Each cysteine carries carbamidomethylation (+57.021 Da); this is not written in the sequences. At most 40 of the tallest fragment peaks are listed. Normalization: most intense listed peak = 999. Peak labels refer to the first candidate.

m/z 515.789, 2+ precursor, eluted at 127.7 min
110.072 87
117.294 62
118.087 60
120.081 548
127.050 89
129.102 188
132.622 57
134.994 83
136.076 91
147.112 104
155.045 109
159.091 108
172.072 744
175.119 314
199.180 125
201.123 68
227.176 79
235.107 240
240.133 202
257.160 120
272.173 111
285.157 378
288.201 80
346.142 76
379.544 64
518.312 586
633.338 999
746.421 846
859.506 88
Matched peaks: 175.119 y(1)+; 288.201 y(2)+; 518.312 y(4)+; 633.338 y(5)+; 746.421 y(6)+; 859.506 y(7)+; 172.072 b(2)+; 285.157 b(3)+; 155.045 b(2)-NH3+; 257.160 a(3)+; 199.180 int(IL-CO); 227.176 int(IL); 346.142 int(DMV)
Interpretation: GNILDMVLR
Assignment confidence: 99%
Mods: none
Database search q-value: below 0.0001
Protein: Fanconi anemia group I protein (FANCI, Q9NVI1)
Location: 1291-1299
Neutral mass: 1029.563 Da

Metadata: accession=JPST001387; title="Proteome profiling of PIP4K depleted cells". Origin (species): Homo sapiens. The sample: strain: U2OS; material: cells. The protease here was trypsin. Which instrument? Q Exactive.